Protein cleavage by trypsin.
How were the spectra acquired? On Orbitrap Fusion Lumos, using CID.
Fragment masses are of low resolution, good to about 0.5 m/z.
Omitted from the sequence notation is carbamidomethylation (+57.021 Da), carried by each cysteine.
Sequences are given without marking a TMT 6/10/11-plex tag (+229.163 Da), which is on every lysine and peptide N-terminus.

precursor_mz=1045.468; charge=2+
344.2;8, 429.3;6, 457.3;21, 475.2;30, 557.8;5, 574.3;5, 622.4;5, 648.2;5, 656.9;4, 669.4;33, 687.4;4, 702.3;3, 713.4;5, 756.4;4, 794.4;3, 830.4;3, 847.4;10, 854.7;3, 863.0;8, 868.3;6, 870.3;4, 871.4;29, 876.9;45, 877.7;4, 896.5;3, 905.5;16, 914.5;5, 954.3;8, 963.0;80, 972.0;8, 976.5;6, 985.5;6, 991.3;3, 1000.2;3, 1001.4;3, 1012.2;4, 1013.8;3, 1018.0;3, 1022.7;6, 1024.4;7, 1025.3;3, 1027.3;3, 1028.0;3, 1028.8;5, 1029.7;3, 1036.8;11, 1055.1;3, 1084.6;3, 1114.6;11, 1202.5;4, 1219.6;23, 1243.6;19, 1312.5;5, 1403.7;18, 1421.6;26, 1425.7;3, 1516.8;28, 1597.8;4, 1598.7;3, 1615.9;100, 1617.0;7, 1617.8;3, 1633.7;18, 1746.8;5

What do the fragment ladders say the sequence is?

The 2+ precursor ion, m/z 1045.468, has neutral mass 2088.921 Da.

y series (read from the C-terminus; start 19.018, water plus a proton):
y? 475.2: +456.2 = a gap (could be K(+229.16) + V, in either order)
y? 574.3: +99.1 = V
y? 687.4: +113.1 = L/I
y? 847.4: +160.0 = C(+57.02)
y? 976.5: +129.1 = E
y? 1219.6: +243.1 = a gap (could be D + Q, or E + N, or G + W, or R + S, in either order)
y? 1421.6: +202.0 = a gap (could be A + M, or D + S, or T + T, in either order)
y? 1633.7: +212.1 = a gap (could be D + P, or L/I + V, in either order)
y? 1746.8: +113.1 = L/I
MH+ exceeds the last y ion by 343.1, corresponding to N with the terminal +229.16

We read the b series from the N-terminus, starting from a proton (1.007):
b1 344.2: +343.2 = N with the terminal +229.16
b2 457.3: +113.1 = L/I
b4 669.4: +212.1 = a gap (could be D + P, or L/I + V, in either order)
b5 756.4: +87.0 = S
b6 871.4: +115.0 = D
b7 985.5: +114.1 = N
b8 1114.6: +129.1 = E
b9 1243.6: +129.0 = E
b10 1403.7: +160.1 = C(+57.02)
b11 1516.8: +113.1 = L/I
b12 1615.9: +99.1 = V
What remains between the final b ion and the whole peptide (MH+, less water)? 456.0 = a gap (could be K(+229.16) + V, in either order)

That gives NL[212.1]SDNEECLV[456.2]; these steps do not settle the rest. Read L as L or I.

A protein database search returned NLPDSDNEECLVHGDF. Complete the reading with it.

Gap 212.1 -> PD (212.080)
Gap 456.2 -> HGDF (456.176)
The peptide's calculated mass is 2088.926 Da.

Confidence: high
Fragment ions:
mz,ion
1615.9,b12
963.0,b15 2+
876.9,b13 2+
669.4,b4
475.2,y4
871.4,b6
1516.8,b11
1421.6,y12
1219.6,y10
457.3,b2
1243.6,b9
1633.7,y14
1403.7,b10
905.5,b14 2+
1036.8,precursor-H2O 2+
1114.6,b8
847.4,y7
344.2,b1
1617.0,b12 isotope
985.5,b7
429.3,a2
976.5,y8
574.3,y5
1746.8,y15
1597.8,b12-H2O
756.4,b5
1202.5,y10-NH3
687.4,y6
830.4,y7-NH3
1598.7,b12-H2O isotope